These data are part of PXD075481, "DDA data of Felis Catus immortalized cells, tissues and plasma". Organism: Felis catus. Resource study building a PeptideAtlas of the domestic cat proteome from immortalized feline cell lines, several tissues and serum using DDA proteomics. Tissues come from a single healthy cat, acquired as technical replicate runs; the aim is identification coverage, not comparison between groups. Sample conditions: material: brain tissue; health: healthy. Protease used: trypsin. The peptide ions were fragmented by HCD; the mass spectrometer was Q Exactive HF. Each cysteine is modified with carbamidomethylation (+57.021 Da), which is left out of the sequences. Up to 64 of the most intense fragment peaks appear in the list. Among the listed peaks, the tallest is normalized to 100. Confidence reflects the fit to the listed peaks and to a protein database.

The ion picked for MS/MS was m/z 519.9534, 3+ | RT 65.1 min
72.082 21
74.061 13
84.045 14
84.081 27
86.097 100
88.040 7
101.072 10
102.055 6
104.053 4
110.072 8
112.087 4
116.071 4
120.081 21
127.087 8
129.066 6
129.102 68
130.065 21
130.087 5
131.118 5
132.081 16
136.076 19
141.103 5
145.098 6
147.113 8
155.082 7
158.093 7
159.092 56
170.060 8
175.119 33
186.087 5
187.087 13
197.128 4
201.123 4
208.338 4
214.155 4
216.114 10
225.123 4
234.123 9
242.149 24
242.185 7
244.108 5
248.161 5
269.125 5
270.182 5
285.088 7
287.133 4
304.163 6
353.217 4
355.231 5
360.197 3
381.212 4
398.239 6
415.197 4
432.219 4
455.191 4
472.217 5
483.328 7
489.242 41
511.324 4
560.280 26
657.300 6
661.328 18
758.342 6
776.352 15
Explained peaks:
m/z 175.119: y(1) +R
m/z 304.163: y(2) +E
m/z 432.219: y(3) +Q
m/z 489.242: y(4) +G
m/z 560.280: y(5) +A
m/z 661.328: y(6) +T
m/z 776.352: y(7) +D
m/z 242.185: b(2) +IK
m/z 483.328: b(4) +LQ
m/z 158.093: y(1)-NH3
m/z 287.133: y(2)-NH3
m/z 415.197: y(3)-NH3
m/z 472.217: y(4)-NH3
m/z 758.342: y(7)-H2O
m/z 129.066: int(AG)
m/z 186.087: int(GQ)
m/z 214.155: int(LQ-CO)
m/z 242.149: int(LQ)
m/z 74.061: imm(T)
m/z 84.045: imm(E-H2O)
m/z 84.081: imm(K-NH3)
m/z 86.097: imm(L/I)
m/z 88.040: imm(D)
m/z 101.072: imm(Q)
m/z 102.055: imm(E)
m/z 112.087: imm(R-NH3)
m/z 159.092: imm(W)
Leading candidate: IKLQIWDTAGQER (prob. 0.70) / IKIQLWDTAGQER (prob. 0.15) / IKLQLWDTAGQER (prob. 0.15)
The I/L forms fit the peaks equally well.
Observed mass: 1556.838 Da